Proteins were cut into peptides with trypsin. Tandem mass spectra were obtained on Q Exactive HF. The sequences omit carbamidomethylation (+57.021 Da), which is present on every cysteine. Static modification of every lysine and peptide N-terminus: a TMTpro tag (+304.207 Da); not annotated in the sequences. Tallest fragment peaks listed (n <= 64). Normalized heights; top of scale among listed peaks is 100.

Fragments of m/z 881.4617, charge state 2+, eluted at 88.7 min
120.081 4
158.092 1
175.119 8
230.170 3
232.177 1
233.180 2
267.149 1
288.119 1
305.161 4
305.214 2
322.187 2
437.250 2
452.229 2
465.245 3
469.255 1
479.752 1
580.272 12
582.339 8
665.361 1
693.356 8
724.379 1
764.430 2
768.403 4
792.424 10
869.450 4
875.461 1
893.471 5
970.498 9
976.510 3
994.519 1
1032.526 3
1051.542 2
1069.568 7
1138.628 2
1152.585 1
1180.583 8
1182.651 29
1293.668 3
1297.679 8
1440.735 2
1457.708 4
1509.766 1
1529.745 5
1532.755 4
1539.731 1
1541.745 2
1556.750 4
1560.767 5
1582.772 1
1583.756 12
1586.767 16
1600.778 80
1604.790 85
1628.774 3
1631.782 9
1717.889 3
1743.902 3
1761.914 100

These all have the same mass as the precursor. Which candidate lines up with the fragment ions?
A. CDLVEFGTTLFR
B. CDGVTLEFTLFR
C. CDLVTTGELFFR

C, which is CDLVTTGELFFR. For the b and y ions, the match counts are 11 for A, 7 for B and 20 for C.

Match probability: 0.99
Peak assignments:
mz,ion
120.08,F immonium
158.09,y1-NH3
175.12,y1
288.12,internal-TGE
305.16,y2-NH3
305.21,cleaved tag
322.19,y2
437.25,a1
452.23,y3-NH3
465.25,b1
469.26,y3
580.27,b2
582.34,y4
665.36,a3
693.36,b3
764.43,a4
768.40,y6
792.42,b4
869.45,y7
875.46,b5-H2O
893.47,b5
970.50,y8
976.51,b6-H2O
994.52,b6
1051.54,b7
1069.57,y9
1152.59,a8
1180.58,b8
1182.65,y10
1293.67,b9
1297.68,y11
1440.74,b10
1761.91,precursor